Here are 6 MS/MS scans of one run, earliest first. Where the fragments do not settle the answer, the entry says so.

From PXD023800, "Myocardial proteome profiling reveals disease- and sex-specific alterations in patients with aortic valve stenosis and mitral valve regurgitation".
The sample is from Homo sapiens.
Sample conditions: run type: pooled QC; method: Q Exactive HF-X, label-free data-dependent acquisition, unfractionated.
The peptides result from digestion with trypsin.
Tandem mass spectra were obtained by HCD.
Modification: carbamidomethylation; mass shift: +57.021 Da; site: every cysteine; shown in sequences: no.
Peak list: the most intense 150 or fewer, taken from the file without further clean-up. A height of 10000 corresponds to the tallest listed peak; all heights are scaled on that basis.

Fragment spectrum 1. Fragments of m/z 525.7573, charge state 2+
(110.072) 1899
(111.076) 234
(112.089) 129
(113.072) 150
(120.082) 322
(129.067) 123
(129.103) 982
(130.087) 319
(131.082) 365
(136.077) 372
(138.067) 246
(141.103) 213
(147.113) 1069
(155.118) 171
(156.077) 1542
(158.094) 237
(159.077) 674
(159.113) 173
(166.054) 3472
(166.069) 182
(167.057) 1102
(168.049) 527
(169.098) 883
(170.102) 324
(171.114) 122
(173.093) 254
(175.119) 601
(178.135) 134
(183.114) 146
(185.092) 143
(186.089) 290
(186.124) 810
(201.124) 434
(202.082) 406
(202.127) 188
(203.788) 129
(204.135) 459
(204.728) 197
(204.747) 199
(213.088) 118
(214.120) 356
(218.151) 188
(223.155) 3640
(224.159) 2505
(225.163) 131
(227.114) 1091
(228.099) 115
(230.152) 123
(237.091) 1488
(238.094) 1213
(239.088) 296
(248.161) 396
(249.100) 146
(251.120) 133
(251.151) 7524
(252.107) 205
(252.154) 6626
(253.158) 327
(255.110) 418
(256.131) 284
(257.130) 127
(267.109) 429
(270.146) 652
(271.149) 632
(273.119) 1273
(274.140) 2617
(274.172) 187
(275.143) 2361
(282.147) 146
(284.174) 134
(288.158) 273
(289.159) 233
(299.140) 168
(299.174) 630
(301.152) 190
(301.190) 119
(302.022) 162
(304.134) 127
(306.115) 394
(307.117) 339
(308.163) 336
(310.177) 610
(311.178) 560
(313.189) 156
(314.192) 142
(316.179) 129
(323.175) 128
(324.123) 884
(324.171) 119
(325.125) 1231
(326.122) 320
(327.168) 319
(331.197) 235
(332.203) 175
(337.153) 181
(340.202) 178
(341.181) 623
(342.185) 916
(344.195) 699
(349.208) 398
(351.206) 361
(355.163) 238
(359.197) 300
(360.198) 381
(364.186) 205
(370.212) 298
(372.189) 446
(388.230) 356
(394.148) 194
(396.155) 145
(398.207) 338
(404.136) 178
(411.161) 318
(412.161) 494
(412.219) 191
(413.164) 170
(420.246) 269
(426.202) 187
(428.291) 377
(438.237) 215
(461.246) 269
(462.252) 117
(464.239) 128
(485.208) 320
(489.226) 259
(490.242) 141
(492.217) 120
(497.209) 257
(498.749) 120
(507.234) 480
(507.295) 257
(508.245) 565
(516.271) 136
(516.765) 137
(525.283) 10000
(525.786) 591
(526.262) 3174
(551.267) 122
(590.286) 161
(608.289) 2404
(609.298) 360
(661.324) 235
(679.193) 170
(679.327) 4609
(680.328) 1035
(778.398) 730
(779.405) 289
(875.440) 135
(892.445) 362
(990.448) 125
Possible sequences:
#1 ASNVAGSDTTK - high, 99%
Formula: C41H71N13O19; Bond coverage: 10 of 10; Source protein: Titin (TTN, Q8WZ42); Organism: Homo sapiens; Stretches of unproven order: none
Assignments: 679.327 y7+ | 608.289 y6+ | 273.119 b3+ | 147.113 y1+ | 680.328 y7+ isotope | 129.103 y1-H2O+ | 778.398 y8+ | 344.195 a4+ | 159.077 b2+ | 372.189 b4+ | 255.110 b3-H2O+ | 349.208 y3+ | 248.161 y2+ | 131.082 a2+ | 892.445 y9+ | 130.087 y1-NH3+ | 779.405 y8+ isotope | 355.163 b4-NH3+ | 331.197 y3-H2O+ | 301.152 internal-SNV | 426.202 b5-NH3+ | 490.242 y10++ | 464.239 y4+ | 230.152 y2-H2O+ | 551.267 y5+

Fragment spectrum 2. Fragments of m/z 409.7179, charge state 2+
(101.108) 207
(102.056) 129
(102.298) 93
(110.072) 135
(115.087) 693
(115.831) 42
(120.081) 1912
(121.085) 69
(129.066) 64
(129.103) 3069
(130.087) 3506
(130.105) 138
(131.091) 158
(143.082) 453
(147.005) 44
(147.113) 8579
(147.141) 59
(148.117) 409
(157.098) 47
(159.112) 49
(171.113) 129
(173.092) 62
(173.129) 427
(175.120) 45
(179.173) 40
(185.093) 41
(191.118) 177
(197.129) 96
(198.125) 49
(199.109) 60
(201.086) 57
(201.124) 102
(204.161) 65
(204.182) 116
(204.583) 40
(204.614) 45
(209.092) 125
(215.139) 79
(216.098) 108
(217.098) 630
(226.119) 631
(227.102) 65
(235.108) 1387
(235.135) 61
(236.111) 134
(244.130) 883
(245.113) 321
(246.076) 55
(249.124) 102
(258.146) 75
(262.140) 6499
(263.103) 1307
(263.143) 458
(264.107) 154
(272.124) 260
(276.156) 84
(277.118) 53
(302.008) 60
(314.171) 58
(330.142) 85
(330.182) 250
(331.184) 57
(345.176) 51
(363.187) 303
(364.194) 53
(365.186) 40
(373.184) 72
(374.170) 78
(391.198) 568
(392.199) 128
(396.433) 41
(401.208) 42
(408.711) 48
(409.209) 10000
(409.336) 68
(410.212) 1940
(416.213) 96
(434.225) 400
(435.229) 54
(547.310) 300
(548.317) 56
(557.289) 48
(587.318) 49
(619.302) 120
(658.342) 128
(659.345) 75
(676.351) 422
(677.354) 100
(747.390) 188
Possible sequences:
#1 AAEIASEK - high, 99%
Formula: C34H59N9O14; Bond coverage: 7 of 7; Source protein: Nebulette (NEBL, O76041); Organism: Homo sapiens; Stretches of unproven order: none
Assignments: 147.113 y1+ | 130.087 y1-NH3+ | 129.103 y1-H2O+ | 244.130 a3+ | 115.087 a2+ | 143.082 b2+ | 676.351 y6+ | 148.117 y1+ isotope | 434.225 y4+ | 363.187 y3+ | 547.310 y5+ | 272.124 b3+ | 101.108 imm(K) | 747.390 y7+ | 131.091 y1-NH3+ isotope | 130.105 y1-H2O+ isotope | 102.056 imm(E) | 658.342 y6-H2O+ | 677.354 y6+ isotope | 416.213 y4-H2O+ | 276.156 y2+ | 659.345 y6-H2O+ isotope | 258.146 y2-H2O+ | 173.092 internal-AE-CO | 314.171 internal-AEI | 201.086 internal-AE | 548.317 y5+ isotope | 435.229 y4+ isotope | 364.194 y3+ isotope | 345.176 y3-H2O+ | 401.208 prec-NH3++

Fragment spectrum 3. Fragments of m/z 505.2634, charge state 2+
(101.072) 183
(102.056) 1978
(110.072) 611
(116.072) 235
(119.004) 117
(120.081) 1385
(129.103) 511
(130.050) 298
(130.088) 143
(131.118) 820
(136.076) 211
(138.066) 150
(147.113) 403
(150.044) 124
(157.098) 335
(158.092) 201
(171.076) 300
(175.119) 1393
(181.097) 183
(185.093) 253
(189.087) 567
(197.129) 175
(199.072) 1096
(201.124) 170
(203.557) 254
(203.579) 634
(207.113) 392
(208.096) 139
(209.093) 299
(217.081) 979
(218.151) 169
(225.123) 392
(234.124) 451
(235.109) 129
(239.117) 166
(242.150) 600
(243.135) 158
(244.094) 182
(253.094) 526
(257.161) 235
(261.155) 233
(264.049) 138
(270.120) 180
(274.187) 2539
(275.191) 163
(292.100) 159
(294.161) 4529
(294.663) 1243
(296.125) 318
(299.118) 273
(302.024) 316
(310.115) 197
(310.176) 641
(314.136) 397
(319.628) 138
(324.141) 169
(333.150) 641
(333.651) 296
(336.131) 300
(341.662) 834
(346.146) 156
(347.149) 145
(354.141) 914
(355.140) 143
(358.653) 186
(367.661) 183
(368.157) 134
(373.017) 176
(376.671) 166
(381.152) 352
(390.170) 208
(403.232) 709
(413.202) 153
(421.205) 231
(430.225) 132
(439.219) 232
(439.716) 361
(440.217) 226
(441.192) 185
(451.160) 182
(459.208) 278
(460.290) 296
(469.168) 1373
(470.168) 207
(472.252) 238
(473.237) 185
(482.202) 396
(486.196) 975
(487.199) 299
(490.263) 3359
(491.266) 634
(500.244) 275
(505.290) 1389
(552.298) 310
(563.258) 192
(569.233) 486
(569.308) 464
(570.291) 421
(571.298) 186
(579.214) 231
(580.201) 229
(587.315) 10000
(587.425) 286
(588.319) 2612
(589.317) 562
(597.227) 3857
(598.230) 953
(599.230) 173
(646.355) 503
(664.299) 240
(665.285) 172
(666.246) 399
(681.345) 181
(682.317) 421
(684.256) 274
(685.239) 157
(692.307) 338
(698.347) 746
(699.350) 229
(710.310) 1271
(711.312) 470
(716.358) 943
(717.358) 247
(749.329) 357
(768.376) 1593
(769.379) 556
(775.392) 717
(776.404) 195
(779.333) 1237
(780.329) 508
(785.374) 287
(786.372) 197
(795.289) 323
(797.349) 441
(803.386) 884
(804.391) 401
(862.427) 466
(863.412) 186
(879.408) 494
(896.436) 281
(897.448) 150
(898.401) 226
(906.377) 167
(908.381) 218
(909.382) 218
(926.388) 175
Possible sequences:
#1 LQSELEYK - fairly high, 90%
Formula: C45H72N10O16; Bond coverage: 7 of 7; Source protein: Nebulin-related-anchoring protein (NRAP, Q86VF7); Organism: Homo sapiens; Stretches of unproven order: none
Assignments: 102.056 imm(E) | 768.376 y6+ | 310.176 y2+ | 242.150 b2+ | 769.379 y6+ isotope | 129.103 y1-H2O+ | 879.408 y7-NH3+ | 147.113 y1+ | 225.123 b2-NH3+ | 439.716 y7-H2O++ | 552.298 y4+ | 896.436 y7+ | 439.219 y3+ | 421.205 y3-H2O+ | 440.217 y7-H2O++ isotope | 136.076 imm(Y) | 863.412 b7+ | 101.072 imm(Q) | 681.345 y5+ | 130.088 y1-NH3+
Probable second peptide in the scan: DTHDQLSEPSEVR, charge 3, m/z 504.90; its peaks: 175.119 y1+ | 217.081 b2+ | 274.187 y2+ | 354.141 b3+ | 403.232 y3+ | 469.168 b4+ | 490.263 y4+ | 587.315 y5+ | 597.227 b5+ | 710.310 b6+ | 716.358 y6+ | 803.386 y7+ | 926.388 b8+

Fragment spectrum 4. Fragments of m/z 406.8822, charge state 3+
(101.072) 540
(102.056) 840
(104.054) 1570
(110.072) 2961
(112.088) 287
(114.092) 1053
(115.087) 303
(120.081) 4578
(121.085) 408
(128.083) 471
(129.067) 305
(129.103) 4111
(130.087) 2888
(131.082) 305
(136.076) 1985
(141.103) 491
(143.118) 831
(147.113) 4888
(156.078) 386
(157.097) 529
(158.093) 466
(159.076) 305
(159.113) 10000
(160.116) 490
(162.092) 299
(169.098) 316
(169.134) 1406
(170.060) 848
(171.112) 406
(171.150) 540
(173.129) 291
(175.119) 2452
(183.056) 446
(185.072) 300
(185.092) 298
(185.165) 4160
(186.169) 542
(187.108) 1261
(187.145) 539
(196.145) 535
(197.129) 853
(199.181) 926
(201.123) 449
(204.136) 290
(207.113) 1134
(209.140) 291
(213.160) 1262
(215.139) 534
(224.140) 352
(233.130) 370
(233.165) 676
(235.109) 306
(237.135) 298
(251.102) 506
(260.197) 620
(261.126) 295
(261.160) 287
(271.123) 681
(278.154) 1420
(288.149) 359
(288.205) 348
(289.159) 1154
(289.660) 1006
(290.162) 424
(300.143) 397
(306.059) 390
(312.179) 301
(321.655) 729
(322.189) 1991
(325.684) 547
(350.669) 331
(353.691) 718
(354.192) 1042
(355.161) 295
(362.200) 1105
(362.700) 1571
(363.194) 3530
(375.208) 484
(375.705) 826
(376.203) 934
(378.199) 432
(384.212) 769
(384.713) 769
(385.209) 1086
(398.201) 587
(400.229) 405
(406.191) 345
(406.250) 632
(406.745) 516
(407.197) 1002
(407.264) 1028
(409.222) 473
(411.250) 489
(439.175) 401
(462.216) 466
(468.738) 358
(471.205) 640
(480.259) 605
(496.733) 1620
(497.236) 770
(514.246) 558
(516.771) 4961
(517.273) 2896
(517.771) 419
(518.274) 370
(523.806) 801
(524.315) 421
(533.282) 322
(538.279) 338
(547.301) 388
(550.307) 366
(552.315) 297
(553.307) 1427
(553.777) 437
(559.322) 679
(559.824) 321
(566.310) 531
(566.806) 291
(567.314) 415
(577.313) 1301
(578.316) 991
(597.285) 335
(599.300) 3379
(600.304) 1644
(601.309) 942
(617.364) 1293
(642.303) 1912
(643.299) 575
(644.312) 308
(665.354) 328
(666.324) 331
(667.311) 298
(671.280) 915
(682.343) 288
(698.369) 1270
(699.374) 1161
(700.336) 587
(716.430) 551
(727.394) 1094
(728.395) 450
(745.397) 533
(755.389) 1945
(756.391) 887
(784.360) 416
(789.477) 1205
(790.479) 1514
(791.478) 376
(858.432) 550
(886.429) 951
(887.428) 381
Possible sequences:
#1 TIYTYIMASR - medium, 70%
Assignments: 175.119 y1+ | 136.076 imm(Y) | 755.389 b6+ | 642.303 b5+ | 104.054 imm(M) | 577.313 y5+ | 289.159 y5++ | 727.394 a6+ | 578.316 y5+ isotope | 886.429 b7+ | 756.391 b6+ isotope | 197.129 b2-H2O+ | 187.145 a2+ | 215.139 b2+ | 158.093 y1-NH3+ | 728.395 a6+ isotope | 378.199 b3+ | 887.428 b7+ isotope

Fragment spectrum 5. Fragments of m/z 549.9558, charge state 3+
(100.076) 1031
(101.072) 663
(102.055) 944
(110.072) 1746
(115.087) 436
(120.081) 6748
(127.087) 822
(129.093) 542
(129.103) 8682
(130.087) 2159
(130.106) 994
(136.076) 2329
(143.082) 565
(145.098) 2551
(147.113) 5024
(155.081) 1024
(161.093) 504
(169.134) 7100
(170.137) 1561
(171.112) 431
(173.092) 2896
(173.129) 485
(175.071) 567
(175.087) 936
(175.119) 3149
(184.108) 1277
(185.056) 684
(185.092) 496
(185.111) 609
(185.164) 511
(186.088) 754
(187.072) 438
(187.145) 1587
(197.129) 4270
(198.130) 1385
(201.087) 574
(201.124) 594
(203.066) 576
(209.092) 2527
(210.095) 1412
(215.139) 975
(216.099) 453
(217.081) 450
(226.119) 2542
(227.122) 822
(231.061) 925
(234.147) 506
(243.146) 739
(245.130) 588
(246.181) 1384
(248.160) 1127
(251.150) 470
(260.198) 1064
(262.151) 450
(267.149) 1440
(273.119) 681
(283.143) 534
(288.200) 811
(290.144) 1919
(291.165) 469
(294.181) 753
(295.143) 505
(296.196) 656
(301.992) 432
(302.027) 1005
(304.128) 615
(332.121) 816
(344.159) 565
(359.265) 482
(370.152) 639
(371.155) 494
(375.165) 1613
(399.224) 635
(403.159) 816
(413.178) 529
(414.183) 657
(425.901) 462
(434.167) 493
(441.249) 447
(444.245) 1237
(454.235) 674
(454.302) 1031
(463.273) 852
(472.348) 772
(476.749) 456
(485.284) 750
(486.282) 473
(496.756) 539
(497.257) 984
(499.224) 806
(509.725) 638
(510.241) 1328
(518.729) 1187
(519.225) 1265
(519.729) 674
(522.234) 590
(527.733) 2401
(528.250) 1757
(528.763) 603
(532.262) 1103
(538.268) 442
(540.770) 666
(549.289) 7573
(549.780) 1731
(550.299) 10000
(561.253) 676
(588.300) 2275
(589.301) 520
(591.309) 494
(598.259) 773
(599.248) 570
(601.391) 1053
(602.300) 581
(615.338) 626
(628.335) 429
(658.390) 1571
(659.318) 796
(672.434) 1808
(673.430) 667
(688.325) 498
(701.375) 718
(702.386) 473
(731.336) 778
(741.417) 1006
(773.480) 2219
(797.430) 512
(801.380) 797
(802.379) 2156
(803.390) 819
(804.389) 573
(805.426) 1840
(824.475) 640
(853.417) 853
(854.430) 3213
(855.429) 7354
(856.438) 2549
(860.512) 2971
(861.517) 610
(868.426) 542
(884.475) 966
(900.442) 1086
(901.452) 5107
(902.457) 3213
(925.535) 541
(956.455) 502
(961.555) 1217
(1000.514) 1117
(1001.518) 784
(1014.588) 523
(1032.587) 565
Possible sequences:
#1 ATNGSGQATSTAELLVK - high, 99%
Formula: C68H118N20O27; Bond coverage: 12 of 16; Source protein: Titin (TTN, Q8WZ42); Organism: Homo sapiens; Stretches of unproven order: A1-T2, N3-G4, S5-Q7
Assignments: 129.103 y1-H2O+ | 147.113 y1+ | 860.512 y8+ | 173.092 b2+ | 145.098 a2+ | 773.480 y7+ | 130.087 y1-NH3+ | 672.434 y6+ | 246.181 y2+ | 961.555 y9+ | 601.391 y5+ | 155.081 b2-H2O+ | 130.106 y1-H2O+ isotope | 102.055 imm(E) | 598.259 b7-H2O+ | 472.348 y4+ | 101.072 imm(Q) | 861.517 y8+ isotope | 599.248 b7-NH3+ | 344.159 b4+ | 1032.587 y10+ | 413.178 b5-H2O+ | 1014.588 y10-H2O+ | 359.265 y3+

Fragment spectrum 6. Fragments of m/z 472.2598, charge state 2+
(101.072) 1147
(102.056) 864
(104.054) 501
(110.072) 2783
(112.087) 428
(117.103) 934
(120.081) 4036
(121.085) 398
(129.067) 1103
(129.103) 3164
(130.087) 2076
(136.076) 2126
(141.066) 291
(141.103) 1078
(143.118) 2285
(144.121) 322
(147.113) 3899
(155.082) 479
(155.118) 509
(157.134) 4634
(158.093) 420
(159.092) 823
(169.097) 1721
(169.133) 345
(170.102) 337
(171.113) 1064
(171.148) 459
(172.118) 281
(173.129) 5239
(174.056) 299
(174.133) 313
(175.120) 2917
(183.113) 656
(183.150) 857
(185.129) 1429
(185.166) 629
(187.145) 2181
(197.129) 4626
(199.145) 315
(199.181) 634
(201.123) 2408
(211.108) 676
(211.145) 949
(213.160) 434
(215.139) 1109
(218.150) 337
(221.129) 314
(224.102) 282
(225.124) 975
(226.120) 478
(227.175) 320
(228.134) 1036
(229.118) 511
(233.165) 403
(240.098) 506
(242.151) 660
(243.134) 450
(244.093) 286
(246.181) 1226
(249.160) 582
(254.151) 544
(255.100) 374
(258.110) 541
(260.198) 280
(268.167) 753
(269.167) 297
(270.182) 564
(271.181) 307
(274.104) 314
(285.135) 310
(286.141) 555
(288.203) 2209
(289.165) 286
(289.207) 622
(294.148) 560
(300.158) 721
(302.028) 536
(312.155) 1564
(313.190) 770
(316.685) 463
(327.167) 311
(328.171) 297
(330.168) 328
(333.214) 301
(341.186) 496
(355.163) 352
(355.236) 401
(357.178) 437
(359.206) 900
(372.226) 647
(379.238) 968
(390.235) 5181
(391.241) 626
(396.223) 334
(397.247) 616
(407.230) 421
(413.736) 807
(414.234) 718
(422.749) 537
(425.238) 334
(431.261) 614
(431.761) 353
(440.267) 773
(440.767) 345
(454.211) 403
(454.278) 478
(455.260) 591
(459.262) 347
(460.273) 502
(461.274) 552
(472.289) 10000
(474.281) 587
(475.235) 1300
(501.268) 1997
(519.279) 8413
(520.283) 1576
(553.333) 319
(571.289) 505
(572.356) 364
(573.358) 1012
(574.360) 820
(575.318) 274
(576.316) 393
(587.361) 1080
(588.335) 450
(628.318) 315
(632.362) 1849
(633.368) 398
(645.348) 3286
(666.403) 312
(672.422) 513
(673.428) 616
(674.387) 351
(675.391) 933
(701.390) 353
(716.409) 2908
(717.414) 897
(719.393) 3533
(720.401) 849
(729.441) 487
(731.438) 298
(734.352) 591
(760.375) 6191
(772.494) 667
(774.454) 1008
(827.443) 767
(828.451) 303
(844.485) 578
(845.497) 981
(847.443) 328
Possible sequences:
#1 (pyro)-QISLEGSVK - high, 99%
Formula: C41H70N10O15; Bond coverage: 7 of 8; Source protein: Caveolae-associated protein 2 (CAVIN2, O95810); Organism: Homo sapiens; Stretches of unproven order: Q1-I2
Assignments: 519.279 y5+ | 390.235 y4+ | 197.129 a2+ | 147.113 y1+ | 719.393 y7+ | 129.103 y1-H2O+ | 130.087 y1-NH3+ | 501.268 y5-H2O+ | 632.362 y6+ | 520.283 y5+ isotope | 312.155 b3+ | 246.181 y2+ | 101.072 imm(Q) | 225.124 b2+ | 102.056 imm(E) | 720.401 y7+ isotope | 300.158 internal-LEG | 372.226 y4-H2O+ | 391.241 y4+ isotope | 397.247 a4+ | 294.148 b3-H2O+ | 316.685 y6++ | 407.230 b4-H2O+ | 633.368 y6+ isotope | 701.390 y7-H2O+ | 425.238 b4+ | 330.168 internal-SLE | 274.104 internal-EGS | 333.214 y3+